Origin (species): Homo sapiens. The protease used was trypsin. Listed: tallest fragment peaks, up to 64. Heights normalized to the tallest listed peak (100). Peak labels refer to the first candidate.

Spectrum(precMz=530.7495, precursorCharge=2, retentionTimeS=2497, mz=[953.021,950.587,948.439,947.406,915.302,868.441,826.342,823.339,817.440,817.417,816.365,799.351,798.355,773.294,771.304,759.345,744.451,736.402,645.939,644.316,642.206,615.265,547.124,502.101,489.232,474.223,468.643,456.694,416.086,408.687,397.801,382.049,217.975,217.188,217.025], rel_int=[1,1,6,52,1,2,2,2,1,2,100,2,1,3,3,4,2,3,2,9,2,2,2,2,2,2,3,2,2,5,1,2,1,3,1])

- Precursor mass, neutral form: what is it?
  Neutral mass: 1059.484 Da; formula: (m/z − 1.00728) × 2.

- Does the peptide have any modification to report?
  Yes: phosphorylation on Y5.

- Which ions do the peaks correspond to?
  [(644.316, "y4"), (759.345, "y5"), (816.365, "y6"), (408.687, "y6++"), (947.406, "y7"), (773.294, "b6"), (798.355, "y6-H2O"), (642.206, "b5-H2O"), (416.086, "internal-GDY[Phospho]"), (547.124, "internal-MGDY[Phospho]")]

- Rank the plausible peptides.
  LMGDY[Phospho]LLR - 0.99